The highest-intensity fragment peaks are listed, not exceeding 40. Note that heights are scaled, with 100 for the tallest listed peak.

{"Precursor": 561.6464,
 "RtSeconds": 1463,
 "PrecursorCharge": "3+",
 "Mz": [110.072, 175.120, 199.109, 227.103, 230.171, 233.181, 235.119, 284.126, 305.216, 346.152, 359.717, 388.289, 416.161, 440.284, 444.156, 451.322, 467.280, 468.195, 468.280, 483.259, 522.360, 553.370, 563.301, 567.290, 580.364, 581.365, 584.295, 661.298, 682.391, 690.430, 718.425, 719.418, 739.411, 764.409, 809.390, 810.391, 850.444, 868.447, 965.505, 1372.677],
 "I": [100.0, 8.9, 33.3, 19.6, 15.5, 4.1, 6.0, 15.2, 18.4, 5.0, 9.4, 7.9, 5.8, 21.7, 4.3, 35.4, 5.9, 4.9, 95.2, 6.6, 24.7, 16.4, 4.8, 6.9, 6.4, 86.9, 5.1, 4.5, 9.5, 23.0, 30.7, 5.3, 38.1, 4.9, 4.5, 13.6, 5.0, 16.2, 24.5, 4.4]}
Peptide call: [+304.2071]-YIHPEGC[+57.0215]AK[+304.2071]
Confidence: 0.99
Modifications: a TMTpro tag on the N-terminus, carbamidomethylation on C7 and a TMTpro tag on K9
Chemical formula: C63[13C]14H121N15[15N]4O20S
Calculated mass: 1681.9107 Da
Error: +4.0 ppm
Explained intensity: 82%
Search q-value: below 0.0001
Protein: Myosin phosphatase Rho-interacting protein (Mprip, Q5SWZ5)
Species: Mus musculus
Measured neutral mass: 1681.917 Da
Order not shown by the fragments: P4-E5
Annotated peaks:
ion	m/z
imm(H)	110.072
b1	468.280
b2	581.365
y4	739.411
y1	451.322
int PE-CO	199.109
b3	718.425
y2	522.360
y6	965.505
a3	690.430
a1	440.284
int PE	227.103
cleaved tag	305.216
a2	553.370
int PEG	284.126
y3	682.391
b3++	359.717
y6++	483.259
int HP	235.119
y5-H2O	850.444
int PEGC[+57.0215]	444.156

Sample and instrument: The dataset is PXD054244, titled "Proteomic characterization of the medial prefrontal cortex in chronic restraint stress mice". Biological source: Mus musculus. Experimental condition: material: medial prefrontal cortex. Enzyme used for proteolysis: trypsin. Acquisition instrument: Orbitrap Fusion Lumos.